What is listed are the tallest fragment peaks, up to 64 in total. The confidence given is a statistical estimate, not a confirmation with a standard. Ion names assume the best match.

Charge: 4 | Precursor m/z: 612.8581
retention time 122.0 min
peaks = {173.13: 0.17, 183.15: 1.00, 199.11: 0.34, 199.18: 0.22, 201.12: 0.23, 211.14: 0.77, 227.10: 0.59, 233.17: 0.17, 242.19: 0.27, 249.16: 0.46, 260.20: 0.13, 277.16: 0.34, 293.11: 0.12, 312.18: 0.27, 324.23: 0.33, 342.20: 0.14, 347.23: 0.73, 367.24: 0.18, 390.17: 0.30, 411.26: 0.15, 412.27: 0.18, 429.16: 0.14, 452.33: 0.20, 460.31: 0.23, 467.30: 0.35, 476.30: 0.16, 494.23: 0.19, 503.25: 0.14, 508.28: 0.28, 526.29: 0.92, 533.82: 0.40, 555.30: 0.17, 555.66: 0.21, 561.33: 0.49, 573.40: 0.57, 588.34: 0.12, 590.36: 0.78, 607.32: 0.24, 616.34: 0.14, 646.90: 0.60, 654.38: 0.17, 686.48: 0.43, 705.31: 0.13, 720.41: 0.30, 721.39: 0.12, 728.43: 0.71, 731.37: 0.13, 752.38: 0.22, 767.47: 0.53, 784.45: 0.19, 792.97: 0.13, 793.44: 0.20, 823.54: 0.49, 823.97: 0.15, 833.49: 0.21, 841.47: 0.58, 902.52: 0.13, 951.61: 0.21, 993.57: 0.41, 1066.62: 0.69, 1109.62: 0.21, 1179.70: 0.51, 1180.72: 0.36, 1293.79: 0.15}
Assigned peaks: y2+ = 260.20 | y3+ = 347.23 | y4+ = 460.31 | y5+ = 573.40 | y6+ = 686.48 | y7+ = 823.54 | y7++ = 412.27 | y8+ = 951.61 | y8++ = 476.30 | y9+ = 1066.62 | y9++ = 533.82 | y10+ = 1179.70 | y10++ = 590.36 | y11++ = 646.90 | y12++ = 728.43 | y14++ = 841.47 | y14+++ = 561.33 | b2+ = 242.19 | b4+ = 452.33 | b7+ = 767.47 | b9+ = 993.57 | y8-H2O++ = 467.30 | y13-NH3++ = 784.45 | IS-CO internal = 173.13 | PI-CO internal = 183.15 | PE-CO internal = 199.11 | IS internal = 201.12 | PI internal = 211.14 | PE internal = 227.10 | YL-CO internal = 249.16 | YL internal = 277.16 | EY internal = 293.11 | PII internal = 324.23 | LLD internal = 342.20 | PEY internal = 390.17 | PIIS internal = 411.26 | SDPE internal = 429.16 | LDQH internal = 494.23 | PEYL internal = 503.25 | PIISD internal = 526.29 | PEYLL internal = 616.34
Candidate peptides:
1. LKPIISDPEYLLDQHILISIK - near certain, 99%
Modified residues: none
Mass error: -0.3 ppm
Matched intensity: 79%
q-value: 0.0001
Protein match: Phosphatidylinositol 3,4,5-trisphosphate 5-phosphatase 1 (Inpp5d, Q9ES52)
Location: 790-810

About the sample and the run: This sample is of Mus musculus origin. Peptides were produced with trypsin as the protease. Acquisition: HCD on Orbitrap Exploris 480.